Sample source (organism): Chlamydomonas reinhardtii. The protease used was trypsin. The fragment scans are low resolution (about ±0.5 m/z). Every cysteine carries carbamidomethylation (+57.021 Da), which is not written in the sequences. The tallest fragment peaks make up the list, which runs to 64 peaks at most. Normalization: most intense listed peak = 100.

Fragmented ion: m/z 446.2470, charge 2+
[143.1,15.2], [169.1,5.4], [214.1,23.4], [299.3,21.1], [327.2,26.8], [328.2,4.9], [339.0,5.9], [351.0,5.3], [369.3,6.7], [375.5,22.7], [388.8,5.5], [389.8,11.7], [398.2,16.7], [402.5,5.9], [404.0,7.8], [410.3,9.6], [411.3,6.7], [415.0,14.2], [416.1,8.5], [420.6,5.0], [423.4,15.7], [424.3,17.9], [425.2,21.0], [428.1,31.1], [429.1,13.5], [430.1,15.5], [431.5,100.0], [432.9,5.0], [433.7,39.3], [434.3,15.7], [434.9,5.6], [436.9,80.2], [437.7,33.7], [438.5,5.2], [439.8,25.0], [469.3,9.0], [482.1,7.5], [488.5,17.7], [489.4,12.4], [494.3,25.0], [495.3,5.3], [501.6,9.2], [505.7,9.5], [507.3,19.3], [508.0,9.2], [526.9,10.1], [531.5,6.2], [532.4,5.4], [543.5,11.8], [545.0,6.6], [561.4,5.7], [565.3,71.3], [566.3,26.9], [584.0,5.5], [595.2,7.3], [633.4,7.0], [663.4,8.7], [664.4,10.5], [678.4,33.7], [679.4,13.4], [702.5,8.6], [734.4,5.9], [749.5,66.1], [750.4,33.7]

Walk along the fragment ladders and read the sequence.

The precursor, m/z 446.2470 with charge state 2+, has neutral mass 890.479 Da.

The y ions, taken from the C-terminus, build up from water plus a proton (19.018):
y(n) 494.3: +475.3 = an unread stretch
y(n) 565.3: +71.0 = A
y(n) 678.4: +113.1 = L/I
y(n) 749.5: +71.1 = A
Gap between the last y ion and the whole peptide (MH+): 142.0 = maybe A + A

b series read N-terminus first; origin at a proton (1.007):
b2 143.1: +142.1 = maybe A + A
b3 214.1: +71.0 = A
b4 327.2: +113.1 = L/I
b5 398.2: +71.0 = A
b6 469.3: +71.1 = A
From the final b ion to the full peptide (MH+, water subtracted): 404.2 = an unread stretch

What the steps support is [gap 142.1]ALAA[gap 404.2]; they leave the rest open. Each L may be isoleucine.

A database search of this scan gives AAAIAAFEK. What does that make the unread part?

The gap of 142.1 is AA, calculated 142.074.
The gap of 404.2 is FEK, calculated 404.206.
The whole peptide comes to 890.486 Da, against 890.479 measured.

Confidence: secure, 99%
Fragment matches: 436.9 [precursor-H2O^2+] | 565.3 [y5] | 749.5 [y7] | 678.4 [y6] | 750.4 [y7 iso1] | 566.3 [y5 iso1] | 327.2 [b4] | 494.3 [y4] | 214.1 [b3] | 375.5 [y7^2+] | 299.3 [a4] | 398.2 [b5] | 143.1 [b2] | 679.4 [y6 iso1] | 469.3 [b6] | 495.3 [y4 iso1]